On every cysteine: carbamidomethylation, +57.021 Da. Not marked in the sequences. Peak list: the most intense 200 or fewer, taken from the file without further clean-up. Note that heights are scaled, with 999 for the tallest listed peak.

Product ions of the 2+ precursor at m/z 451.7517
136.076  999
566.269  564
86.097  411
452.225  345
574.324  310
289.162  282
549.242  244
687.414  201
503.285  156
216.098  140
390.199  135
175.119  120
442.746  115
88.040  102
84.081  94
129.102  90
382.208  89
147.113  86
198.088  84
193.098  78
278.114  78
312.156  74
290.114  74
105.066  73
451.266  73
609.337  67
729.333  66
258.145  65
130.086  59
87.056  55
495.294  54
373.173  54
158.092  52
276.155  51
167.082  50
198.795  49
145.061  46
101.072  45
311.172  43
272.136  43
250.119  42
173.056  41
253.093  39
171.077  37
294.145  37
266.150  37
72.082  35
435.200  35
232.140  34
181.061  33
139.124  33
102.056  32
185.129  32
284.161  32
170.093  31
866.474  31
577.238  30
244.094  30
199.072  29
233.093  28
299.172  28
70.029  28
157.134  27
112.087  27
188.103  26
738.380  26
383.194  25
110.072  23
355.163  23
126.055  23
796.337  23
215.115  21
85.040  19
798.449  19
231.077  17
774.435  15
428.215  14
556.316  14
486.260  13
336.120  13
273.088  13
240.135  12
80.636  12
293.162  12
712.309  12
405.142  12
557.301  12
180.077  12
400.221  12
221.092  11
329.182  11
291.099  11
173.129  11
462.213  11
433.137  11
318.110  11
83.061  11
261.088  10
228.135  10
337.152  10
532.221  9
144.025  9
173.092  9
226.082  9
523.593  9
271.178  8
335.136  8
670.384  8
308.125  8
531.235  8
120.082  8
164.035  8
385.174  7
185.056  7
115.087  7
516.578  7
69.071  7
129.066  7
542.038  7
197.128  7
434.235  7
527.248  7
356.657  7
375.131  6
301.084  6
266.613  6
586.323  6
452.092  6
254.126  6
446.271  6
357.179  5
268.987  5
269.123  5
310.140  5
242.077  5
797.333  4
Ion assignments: 147.113 [y1 +K], 276.155 [y2 +E], 390.199 [y3 +N], 503.285 [y4 +L], 574.324 [y5 +A], 687.414 [y6 +I], 774.435 [y7 +S], 216.098 [b2 +QS], 329.182 [b3 +I], 400.221 [b4 +A], 129.102 [y1-H2O], 130.086 [y1-NH3], 258.145 [y2-H2O], 373.173 [y3-NH3], 486.260 [y4-NH3], 556.316 [y5-H2O], 557.301 [y5-NH3], 670.384 [y6-NH3], 198.088 [b2-H2O], 199.072 [b2-NH3], 311.172 [b3-H2O], 312.156 [b3-NH3], 382.208 [b4-H2O], 383.194 [b4-NH3], 495.294 [b5-H2O], 609.337 [b6-H2O], 738.380 [b7-H2O], 101.072 [a1], 188.103 [a2], 442.746 [precursor-H2O^2], 299.172 [internal ALN], 357.179 [internal LNE], 428.215 [internal ALNE], 84.081 [immonium K-NH3], 86.097 [immonium L/I], 87.056 [immonium N], 102.056 [immonium E]
Match: QSIALNEK (99%)
Mods: none | Chemical formula: C38H67N11O14 | Error: +2.2 ppm | Intensity explained: 37% | Cleavages seen: 7 of 7 | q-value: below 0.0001
Further peaks fit a co-eluting peptide: DGYNYGGR/2 at m/z 451.19, with 173.056 [b2], 175.119 [y1], 232.140 [y2], 289.162 [y3], 336.120 [b3], 452.225 [y4], 566.269 [y5], 729.333 [y6]

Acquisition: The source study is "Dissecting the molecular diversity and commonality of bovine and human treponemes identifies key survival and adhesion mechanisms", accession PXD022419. Conditions of this sample: organism: Treponema phagedenis; material: cell pellet. The sample was digested using trypsin. The peptides were measured on Q Exactive.